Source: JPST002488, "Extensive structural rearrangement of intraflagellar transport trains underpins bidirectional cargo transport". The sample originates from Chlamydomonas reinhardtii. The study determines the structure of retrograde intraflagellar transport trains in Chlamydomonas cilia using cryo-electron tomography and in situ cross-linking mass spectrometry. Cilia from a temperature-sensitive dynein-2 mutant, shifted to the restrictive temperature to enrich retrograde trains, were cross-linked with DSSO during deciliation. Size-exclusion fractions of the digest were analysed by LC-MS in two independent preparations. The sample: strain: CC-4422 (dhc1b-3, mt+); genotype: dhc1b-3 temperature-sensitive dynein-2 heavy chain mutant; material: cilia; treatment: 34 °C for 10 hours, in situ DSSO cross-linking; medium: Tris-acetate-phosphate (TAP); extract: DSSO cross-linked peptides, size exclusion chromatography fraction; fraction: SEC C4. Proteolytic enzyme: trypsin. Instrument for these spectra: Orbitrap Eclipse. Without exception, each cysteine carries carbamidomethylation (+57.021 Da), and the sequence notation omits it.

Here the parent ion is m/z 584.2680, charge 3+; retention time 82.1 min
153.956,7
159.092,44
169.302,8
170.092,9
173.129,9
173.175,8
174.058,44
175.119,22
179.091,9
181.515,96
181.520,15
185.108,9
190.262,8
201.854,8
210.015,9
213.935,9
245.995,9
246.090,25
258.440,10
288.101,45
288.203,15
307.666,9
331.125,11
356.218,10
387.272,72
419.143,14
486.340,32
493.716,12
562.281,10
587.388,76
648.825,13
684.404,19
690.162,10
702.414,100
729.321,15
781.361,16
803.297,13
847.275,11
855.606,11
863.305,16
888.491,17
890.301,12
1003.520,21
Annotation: y1 +R at 175.119, y2 +L at 288.203, y3 +V at 387.272, y4 +V at 486.340, y5 +T at 587.388, y6 +D at 702.414, y7 +W at 888.491, y8 +D at 1003.520, b1 +(ac)-M at 174.058, b2 +N at 288.101, b3 +M at 419.143, b7 at 863.305, y6-H2O at 684.404, internal NM at 246.090, internal SQD at 331.125, imm. W at 159.092
Putative peptide: (ac)-MNMNSQDWDTVVLR
How sure: 99%
Modified residues: acetylation on the N-terminus
Chemical formula: C73H115N21O25S2
Mass error: +0.4 ppm
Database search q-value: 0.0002
Protein match: Uncharacterized protein (CHLRE_02g108450v5, A8I3Q0)
Observed mass: 1749.782 Da